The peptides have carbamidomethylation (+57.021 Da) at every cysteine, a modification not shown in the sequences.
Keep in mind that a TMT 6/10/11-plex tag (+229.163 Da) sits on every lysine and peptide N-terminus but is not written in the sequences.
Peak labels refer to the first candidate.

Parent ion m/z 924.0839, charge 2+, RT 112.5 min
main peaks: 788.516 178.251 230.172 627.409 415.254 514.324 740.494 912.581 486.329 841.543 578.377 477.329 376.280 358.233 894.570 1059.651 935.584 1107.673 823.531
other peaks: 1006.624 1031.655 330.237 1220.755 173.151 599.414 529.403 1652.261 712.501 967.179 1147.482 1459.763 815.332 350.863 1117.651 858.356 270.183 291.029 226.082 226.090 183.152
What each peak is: y1 376.280, y2 477.329, y3 578.377, y5 788.516, y6 935.584, y7 1006.624, y8 1107.673, y9 1220.755, b1 358.233, b2 415.254, b3 514.324, b4 627.409, b5 740.494, b6 841.543, b7 912.581, b8 1059.651, b6-H2O 823.531, b7-H2O 894.570, a1 330.237, a3 486.329, a4 599.414, a5 712.501, a8 1031.655, internal-GVL 270.183, intact tag 230.172
Sequence: QGVLLTAFPLTTK
Conf.: 99%
Runners-up: none close
PTMs: only the fixed ones
Monoisotopic mass: 1846.1334 Da
Error: +10.8 ppm
Matched intensity: 81%
Bond coverage: 11 of 12
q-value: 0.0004
Protein's organism: Desulfitobacterium hafniense
Precursor neutral mass: 1846.153 Da

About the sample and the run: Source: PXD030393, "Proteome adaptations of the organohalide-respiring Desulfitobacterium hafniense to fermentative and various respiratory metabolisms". The sample was obtained from Desulfitobacterium hafniense DCB-2. Sample conditions: strain: DCB-2; material: cells; extract: OFF-Gel peptide fraction; fraction: 12. Proteolysis: trypsin. Which instrument and fragmentation? Orbitrap Fusion Lumos and HCD.